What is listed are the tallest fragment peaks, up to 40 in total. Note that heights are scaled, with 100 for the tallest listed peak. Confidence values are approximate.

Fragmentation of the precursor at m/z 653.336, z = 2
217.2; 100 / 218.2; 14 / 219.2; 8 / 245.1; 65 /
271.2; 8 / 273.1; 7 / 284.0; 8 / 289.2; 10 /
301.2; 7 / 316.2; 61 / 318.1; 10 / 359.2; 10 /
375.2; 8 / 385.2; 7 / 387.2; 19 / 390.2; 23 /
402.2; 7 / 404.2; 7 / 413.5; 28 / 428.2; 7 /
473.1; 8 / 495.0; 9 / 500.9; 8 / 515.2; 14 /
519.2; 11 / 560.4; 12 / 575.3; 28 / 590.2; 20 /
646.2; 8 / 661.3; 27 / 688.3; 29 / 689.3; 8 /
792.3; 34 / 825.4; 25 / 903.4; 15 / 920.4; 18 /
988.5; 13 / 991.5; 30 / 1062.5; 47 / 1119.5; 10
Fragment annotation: 375.2 [y3], 575.3 [y5], 688.3 [y6], 825.4 [y7], 413.5 [y7²⁺], 988.5 [y8], 495.0 [y8²⁺], 1119.5 [y9], 560.4 [y9²⁺], 318.1 [b3], 271.2 [y2-NH3], 404.2 [y7-H2O²⁺], 903.4 [a8], 689.3 [y6 isotope]
Assignment: SVMYHLAESLR
ID confidence: confident, 99%
Theoretical neutral mass: 1304.6547 Da | Explained intensity: 27% | Bonds covered: 6 of 10 | From protein: Methionine--tRNA ligase (metG, P37465) | Position in protein: 458-468 | Observed mass: 1304.657 Da

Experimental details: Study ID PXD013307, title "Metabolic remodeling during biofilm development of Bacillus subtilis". Sample origin: Bacillus subtilis subsp. subtilis NCIB 3610 = ATCC 6051 = DSM 10. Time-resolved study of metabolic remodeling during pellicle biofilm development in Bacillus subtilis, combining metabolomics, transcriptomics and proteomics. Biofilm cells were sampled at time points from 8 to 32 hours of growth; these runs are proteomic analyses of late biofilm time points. The sample: strain: NCIB 3610; material: pellicle biofilm cells; time: 32 h. Enzymatic digestion was performed using trypsin. MS/MS fragmentation: HCD. Expect fragment mass errors of up to 0.5 m/z.